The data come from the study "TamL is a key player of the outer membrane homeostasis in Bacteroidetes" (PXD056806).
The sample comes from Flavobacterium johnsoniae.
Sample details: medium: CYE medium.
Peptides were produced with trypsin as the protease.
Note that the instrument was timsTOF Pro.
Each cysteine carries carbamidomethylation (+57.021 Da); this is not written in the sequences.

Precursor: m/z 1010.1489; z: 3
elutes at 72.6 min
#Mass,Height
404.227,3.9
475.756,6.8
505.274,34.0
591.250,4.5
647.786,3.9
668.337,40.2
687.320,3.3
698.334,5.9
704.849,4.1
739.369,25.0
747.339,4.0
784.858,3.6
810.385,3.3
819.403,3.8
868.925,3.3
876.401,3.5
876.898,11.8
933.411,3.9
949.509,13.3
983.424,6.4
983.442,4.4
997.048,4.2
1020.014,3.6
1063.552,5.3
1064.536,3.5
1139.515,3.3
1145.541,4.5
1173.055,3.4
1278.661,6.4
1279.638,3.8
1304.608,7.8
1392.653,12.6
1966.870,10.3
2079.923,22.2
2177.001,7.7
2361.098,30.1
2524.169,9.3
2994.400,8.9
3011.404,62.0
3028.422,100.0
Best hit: DAN[Deamidated]GHYYGISTIVTQENTNPLAYTQTR, 0.65
Interpreted peaks: y_3 404.227, y_4 505.274, y_5 668.337, y_6 739.369, b_14 2+ 747.339, y_14-NH3 2+ 810.385, y_8 949.509, b_18 2+ 983.442, y_9 1063.552, b_21 2+ 1145.541, y_11 1278.661, b_24-NH3 2+ 1304.608, b_13 1392.653, b_19 2079.923, b_20 2177.001, b_22 2361.098, b_23 2524.169, precursor 3028.422